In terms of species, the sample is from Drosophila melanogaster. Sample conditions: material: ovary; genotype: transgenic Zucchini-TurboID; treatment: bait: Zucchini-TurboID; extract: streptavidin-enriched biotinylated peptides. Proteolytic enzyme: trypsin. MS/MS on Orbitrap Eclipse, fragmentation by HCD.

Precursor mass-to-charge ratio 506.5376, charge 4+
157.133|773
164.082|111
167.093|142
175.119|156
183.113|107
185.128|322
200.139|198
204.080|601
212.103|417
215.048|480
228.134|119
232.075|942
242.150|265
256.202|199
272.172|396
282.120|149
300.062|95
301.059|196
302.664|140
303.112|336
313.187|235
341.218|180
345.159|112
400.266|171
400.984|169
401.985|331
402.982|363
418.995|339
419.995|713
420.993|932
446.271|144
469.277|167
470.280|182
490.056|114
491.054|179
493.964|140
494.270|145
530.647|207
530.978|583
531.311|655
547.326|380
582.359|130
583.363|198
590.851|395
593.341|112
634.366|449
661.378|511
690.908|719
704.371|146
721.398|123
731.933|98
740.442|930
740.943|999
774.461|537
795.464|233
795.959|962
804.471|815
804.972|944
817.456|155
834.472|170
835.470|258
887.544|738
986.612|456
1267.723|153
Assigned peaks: [(175.119, "y1"), (272.172, "y2"), (400.266, "y3"), (661.378, "y5"), (774.461, "y6"), (887.544, "y7"), (986.612, "y8"), (590.851, "y9^2"), (1267.723, "y10"), (634.366, "y10^2"), (690.908, "y11^2"), (740.442, "y12^2"), (493.964, "y12^3"), (804.471, "y13^2"), (232.075, "b2"), (303.112, "b3"), (731.933, "y12-NH3^2"), (795.464, "y13-H2O^2"), (795.959, "y13-NH3^2"), (204.080, "a2"), (157.133, "AI-CO internal"), (185.128, "AI internal"), (200.139, "QV-CO internal"), (228.134, "QV internal"), (242.150, "IQ internal"), (282.120, "SH(+57.02) internal"), (313.187, "AIQ internal"), (341.218, "IQV internal"), (345.159, "C(+57.02)AI internal"), (494.270, "VLSH(+57.02) internal"), (740.943, "y12^2 M+1"), (804.972, "y13^2 M+1")]
ID: AC(+57.02)AIQVLSH(+57.02)VLLNFKPR (0.90)
Modifications: carbamidomethylation on C2 and carbamidomethylation on H9; Monoisotopic mass: 2022.1197 Da; Matched intensity: 62%; Cleavages seen: 14 of 16; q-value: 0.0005; Neutral mass: 2022.121 Da; Order taken from the database: A1-C2, N13-F14